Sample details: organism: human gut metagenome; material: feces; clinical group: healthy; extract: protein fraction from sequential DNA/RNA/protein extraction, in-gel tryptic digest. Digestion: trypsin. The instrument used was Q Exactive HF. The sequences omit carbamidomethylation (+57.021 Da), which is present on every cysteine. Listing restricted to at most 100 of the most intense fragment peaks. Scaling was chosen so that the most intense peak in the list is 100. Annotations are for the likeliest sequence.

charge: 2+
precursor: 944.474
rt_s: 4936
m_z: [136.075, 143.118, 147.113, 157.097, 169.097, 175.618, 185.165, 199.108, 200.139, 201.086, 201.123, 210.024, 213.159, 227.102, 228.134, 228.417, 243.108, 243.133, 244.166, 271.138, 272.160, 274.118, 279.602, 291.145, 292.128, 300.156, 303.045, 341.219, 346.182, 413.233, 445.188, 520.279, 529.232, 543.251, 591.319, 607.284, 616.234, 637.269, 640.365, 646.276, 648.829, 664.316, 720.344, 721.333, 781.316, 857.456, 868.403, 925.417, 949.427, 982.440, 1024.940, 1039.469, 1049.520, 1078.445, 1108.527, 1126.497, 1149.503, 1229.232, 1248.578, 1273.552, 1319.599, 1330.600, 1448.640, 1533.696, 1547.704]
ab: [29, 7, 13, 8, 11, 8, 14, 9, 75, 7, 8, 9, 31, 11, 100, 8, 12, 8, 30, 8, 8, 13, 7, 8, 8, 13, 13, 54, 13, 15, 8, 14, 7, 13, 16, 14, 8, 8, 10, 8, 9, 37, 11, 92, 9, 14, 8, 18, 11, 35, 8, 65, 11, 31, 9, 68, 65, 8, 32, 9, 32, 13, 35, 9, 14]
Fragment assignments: y1+ 147.11 | a2+ 200.14 | b2+ 228.13 | VEA internal 300.16 | b3+ 341.22 | y4+ 520.28 | y5+ 591.32 | b6+ 640.37 | y8+ 949.43 | y10+ 1149.50 | y11+ 1248.58 | y12+ 1319.60 | y13+ 1448.64 | y14+ 1547.70
Candidate peptides:
* NILVEAVAENDEALMEK: very strong, 99%
Chemical formula: C80H134N20O30S | Theoretical neutral mass: 1886.9295 Da | Matched intensity: 37% | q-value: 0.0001 | Neutral mass: 1886.933 Da | Order not fixed by the main ion series: N1-I2, A8-E9, N10-E12, L14-E16